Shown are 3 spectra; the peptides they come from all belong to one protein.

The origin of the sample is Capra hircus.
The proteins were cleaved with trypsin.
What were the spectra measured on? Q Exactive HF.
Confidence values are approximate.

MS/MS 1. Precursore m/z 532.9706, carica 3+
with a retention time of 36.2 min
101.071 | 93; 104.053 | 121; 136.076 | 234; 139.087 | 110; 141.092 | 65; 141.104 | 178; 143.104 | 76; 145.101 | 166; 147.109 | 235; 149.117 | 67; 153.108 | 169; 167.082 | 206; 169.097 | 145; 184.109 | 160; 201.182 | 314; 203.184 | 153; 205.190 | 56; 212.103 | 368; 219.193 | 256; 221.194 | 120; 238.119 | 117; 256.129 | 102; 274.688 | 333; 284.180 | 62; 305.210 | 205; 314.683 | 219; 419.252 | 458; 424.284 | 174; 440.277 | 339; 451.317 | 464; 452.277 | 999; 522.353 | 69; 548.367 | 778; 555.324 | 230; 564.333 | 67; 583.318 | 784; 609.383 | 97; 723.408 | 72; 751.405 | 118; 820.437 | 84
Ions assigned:
y_1	451.32
y_2	548.37
y_2 2+	274.69
b_1	452.28
b_2	583.32
b_4	751.41
a_1	424.28
a_2	555.32
a_4	723.41
int. PA	169.10
int. PN-CO	184.11
int. PN	212.10
int. PAS-H2O	238.12
int. PAS	256.13
immonium M	104.05
tag ion	305.21
Proposed peptide: (itraq8)-FMPASPNPK(itraq8) - very high

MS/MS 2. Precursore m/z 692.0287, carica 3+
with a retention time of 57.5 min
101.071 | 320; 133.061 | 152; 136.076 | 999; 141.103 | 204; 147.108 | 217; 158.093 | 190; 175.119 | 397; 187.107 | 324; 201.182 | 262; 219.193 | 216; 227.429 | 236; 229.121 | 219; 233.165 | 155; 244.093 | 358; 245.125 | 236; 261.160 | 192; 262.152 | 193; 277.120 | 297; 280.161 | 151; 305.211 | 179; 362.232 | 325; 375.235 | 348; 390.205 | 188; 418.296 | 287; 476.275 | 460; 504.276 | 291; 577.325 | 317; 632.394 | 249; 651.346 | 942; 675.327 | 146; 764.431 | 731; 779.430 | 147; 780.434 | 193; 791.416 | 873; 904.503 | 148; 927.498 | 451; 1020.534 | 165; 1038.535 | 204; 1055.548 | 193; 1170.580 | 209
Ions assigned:
y_1	175.12
y_2	262.15
y_3	375.24
y_4	504.28
y_5	651.35
y_6	764.43
y_7	927.50
y_8	1055.55
y_9	1170.58
b_1	362.23
b_2	476.28
b_3	577.33
b_5	791.42
b_6	904.50
y_1-NH3	158.09
y_2-NH3	245.13
y_8-NH3	1038.54
b_4-NH3	675.33
int. IF-CO	233.17
int. DQ	244.09
int. IF	261.16
int. FE	277.12
int. IFE	390.21
immonium Q	101.07
immonium Y	136.08
tag ion	305.21
Proposed peptide: (itraq8)-GNTN(deam)VLDQYIFELSR - very high

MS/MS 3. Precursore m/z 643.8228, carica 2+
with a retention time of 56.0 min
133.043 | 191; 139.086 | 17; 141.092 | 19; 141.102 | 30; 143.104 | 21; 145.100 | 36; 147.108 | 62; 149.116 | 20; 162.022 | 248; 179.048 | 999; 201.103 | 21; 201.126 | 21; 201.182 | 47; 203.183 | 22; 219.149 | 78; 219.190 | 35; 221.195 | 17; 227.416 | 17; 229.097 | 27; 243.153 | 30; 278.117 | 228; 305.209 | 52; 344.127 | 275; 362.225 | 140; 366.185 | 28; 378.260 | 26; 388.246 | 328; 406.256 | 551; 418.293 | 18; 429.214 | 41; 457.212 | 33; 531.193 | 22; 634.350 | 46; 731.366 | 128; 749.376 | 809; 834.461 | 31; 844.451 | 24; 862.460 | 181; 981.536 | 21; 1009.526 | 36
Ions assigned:
y_1	179.05
y_2	278.12
b_1	406.26
b_3	634.35
b_4	749.38
b_5	862.46
b_6	1009.53
b_4-H2O	731.37
b_5-H2O	844.45
a_1	378.26
a_5	834.46
a_6	981.54
int. PMD	344.13
int. PMDI	457.21
immonium C(cam)	133.04
tag ion	305.21
Proposed peptide: (itraq8)-TPMDIFVC(cam) - very high

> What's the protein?
Vitamin D-binding protein (GC, A0A8C2RP84).

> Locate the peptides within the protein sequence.
TPMDIFVC (326-333), FMPASPNPK (336-344), GNTNVLDQYIFELSR (360-374).

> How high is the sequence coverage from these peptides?
Of the 497 residues in the protein, the peptides cover 32, or 6%.